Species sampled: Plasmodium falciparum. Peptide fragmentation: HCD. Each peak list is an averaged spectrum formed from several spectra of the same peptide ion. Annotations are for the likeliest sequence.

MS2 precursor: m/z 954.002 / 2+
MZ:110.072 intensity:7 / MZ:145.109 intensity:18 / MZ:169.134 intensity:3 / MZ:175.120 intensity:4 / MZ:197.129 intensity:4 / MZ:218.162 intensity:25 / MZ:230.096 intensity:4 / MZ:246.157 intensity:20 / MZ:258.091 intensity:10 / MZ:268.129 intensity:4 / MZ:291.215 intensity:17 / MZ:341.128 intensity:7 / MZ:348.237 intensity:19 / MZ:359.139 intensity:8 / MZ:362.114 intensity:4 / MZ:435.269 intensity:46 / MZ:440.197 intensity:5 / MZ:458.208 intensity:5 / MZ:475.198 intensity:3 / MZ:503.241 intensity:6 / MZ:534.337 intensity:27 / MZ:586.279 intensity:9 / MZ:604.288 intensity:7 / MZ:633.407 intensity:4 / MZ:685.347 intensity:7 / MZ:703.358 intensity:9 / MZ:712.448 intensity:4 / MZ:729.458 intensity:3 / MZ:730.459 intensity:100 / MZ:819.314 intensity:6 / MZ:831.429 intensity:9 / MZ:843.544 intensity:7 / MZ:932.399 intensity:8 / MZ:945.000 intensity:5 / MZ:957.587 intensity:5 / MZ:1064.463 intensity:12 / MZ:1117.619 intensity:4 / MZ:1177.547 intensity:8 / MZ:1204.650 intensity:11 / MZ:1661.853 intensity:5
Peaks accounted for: 291.215 y(1); 348.237 y(2); 435.269 y(3); 534.337 y(4); 633.407 y(5); 730.459 y(6); 843.544 y(7); 957.587 y(8); 1117.619 y(9); 1204.650 y(10); 1661.853 y(14); 831.429 y(14)^2; 246.157 b(1); 503.241 b(3); 604.288 b(4); 703.358 b(5); 1064.463 b(8); 1177.547 b(9); 712.448 y(6)-H2O; 586.279 b(4)-H2O; 685.347 b(5)-H2O; 218.162 a(1); 945.000 precursor-H2O^2; 169.134 internal PV-CO; 197.129 internal PV; 230.096 internal PC[Carbamidomethyl]-CO; 258.091 internal PC[Carbamidomethyl]; 341.128 internal PC[Carbamidomethyl]T-H2O; 359.139 internal PC[Carbamidomethyl]T; 362.114 internal SC[Carbamidomethyl]N; 458.208 internal PC[Carbamidomethyl]TV; 475.198 internal SC[Carbamidomethyl]NI; 145.109 whole tag
Possible identities:
1) [iTRAQ4plex]-TPC[Carbamidomethyl]TVSC[Carbamidomethyl]NIPVVSGK[iTRAQ4plex] (prob. 0.99)
Mods: an iTRAQ 4-plex tag on the N-terminus, carbamidomethylation on C3, carbamidomethylation on C7 and an iTRAQ 4-plex tag on K15; Chemical formula: C75[13C]6H139N21[15N]2O25S2; Explained intensity: 92%; Order not fixed by the main ion series: P2-C3